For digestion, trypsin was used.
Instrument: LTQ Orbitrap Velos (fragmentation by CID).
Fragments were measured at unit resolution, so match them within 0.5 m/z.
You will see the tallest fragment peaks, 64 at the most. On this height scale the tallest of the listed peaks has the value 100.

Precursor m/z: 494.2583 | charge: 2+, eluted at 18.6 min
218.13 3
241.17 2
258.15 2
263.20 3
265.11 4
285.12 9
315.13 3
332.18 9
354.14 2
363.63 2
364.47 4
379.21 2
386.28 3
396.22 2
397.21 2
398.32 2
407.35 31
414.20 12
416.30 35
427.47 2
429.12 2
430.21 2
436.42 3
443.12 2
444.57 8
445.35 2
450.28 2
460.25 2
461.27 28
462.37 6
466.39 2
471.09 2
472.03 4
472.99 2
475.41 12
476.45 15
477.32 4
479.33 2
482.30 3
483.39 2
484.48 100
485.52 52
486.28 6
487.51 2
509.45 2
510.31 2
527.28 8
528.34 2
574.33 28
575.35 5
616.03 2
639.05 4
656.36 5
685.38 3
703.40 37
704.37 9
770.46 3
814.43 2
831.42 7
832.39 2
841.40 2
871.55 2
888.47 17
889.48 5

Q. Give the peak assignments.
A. 703.40 y6+, 416.30 y7++, 407.35 y7-H2O++, 574.33 y5+, 461.27 y4+, 888.47 y8+, 414.20 b4+, 704.37 y6+ M+1, 332.18 y3+, 285.12 b3+, 444.57 y8++, 527.28 b5+, 831.42 y7+, 462.37 y4+ M+1, 889.48 y8+ M+1, 656.36 b6+, 575.35 y5+ M+1, 685.38 y6-H2O+, 315.13 y3-NH3+, 218.13 y2+, 770.46 b7+, 510.31 b5-NH3+, 396.22 b4-H2O+, 841.40 b8+, 528.34 b5+ M+1, 832.39 y7+ M+1

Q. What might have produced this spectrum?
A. VGQEIENAK 0.99

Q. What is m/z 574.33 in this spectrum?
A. The identity of the m/z 574.33 peak is y5+: the last 5 residues (IENAK), charge 1+.